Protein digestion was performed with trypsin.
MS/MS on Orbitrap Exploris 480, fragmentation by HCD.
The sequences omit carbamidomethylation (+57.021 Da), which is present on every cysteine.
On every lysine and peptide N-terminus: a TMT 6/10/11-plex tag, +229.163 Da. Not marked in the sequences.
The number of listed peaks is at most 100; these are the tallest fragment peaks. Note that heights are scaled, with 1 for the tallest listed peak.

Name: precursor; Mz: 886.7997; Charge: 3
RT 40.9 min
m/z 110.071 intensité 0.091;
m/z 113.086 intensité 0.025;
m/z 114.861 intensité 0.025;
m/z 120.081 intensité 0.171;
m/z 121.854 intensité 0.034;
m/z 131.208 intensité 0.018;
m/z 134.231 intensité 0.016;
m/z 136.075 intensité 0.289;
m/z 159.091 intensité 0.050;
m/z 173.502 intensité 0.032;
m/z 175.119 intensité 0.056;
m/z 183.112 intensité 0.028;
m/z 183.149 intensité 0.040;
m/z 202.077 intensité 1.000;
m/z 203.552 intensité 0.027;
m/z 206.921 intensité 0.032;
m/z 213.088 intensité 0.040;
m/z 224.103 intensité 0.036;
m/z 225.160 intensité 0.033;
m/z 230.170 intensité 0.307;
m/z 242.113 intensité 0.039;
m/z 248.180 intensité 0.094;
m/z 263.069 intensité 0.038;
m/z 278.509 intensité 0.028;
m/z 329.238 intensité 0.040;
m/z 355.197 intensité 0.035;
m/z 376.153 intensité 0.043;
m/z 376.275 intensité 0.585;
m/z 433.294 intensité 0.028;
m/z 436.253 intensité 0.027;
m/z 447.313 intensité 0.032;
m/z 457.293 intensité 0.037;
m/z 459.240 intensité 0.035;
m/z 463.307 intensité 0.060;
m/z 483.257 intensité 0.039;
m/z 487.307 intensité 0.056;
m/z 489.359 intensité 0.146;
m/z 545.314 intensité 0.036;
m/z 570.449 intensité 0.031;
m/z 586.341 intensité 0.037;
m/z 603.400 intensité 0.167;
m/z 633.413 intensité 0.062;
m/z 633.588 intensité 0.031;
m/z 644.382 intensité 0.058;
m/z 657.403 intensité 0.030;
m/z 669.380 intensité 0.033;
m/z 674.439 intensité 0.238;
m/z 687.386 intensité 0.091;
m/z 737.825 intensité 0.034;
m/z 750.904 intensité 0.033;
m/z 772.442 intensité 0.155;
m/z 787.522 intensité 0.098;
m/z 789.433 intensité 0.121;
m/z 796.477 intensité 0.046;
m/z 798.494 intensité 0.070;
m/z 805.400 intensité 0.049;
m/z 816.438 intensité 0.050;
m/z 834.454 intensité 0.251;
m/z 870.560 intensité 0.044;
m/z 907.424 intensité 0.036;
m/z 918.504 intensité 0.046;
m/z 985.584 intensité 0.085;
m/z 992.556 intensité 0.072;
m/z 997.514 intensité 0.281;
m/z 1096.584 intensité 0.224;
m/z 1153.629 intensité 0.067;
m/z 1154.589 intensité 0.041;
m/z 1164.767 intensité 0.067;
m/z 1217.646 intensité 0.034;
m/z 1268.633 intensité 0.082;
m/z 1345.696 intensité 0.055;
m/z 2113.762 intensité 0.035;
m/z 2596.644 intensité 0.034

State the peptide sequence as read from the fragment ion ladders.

The precursor ion at m/z 886.7997 carries charge 3+, so its neutral mass is 2657.377 Da.

Reading the y ions from the C-terminus, with water plus a proton (19.018) as the start:
y1 376.275: +357.257 = K(+229.16)
y2 489.359: +113.084 = L/I
y3 603.400: +114.041 = N
y4 674.439: +71.039 = A
y5 787.522: +113.083 = L/I
What is left from the last y ion to MH+: 1870.86 = a gap that this step does not resolve

b fragments, read from the N-terminus, starting with one proton (1.007):
b1 329.238: +328.231 = V with the terminal +229.16
b2 457.293: +128.055 = Q
b3 586.341: +129.048 = E
b4 687.386: +101.045 = T
b5 834.454: +147.068 = F
b6 997.514: +163.060 = Y
b7 1096.584: +99.070 = V
b9 1268.633: +172.049 = a gap that could be D + G

The complement of y 787.522 lies 603.24 from b 1268.633: a gap that this step does not resolve

These steps get as far as VQETFYV<172.049><603.24>LANLK, leaving the gaps open. Read L as L or I.

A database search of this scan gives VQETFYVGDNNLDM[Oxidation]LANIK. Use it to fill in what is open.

GD weighs 172.048, for the gap of 172.049.
NNLDM[Oxidation] weighs 603.232, for the gap of 603.24.
Whole peptide: calculated 2657.378 Da, measured 2657.377.

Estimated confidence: 0.99
Ions assigned:
* 120.081 = imm. F
* 136.075 = imm. Y
* 230.170 = tag ion
* 263.069 = int(DM[Oxidation])
* 329.238 = b1
* 376.153 = int(LDM[Oxidation])
* 376.275 = y1
* 457.293 = b2
* 489.359 = y2
* 586.341 = b3
* 603.400 = y3
* 669.380 = b4-18
* 674.439 = y4
* 687.386 = b4
* 787.522 = y5
* 816.438 = b5-18
* 834.454 = b5
* 870.560 = y6-64
* 985.584 = y7-64
* 997.514 = b6
* 1096.584 = b7
* 1268.633 = b9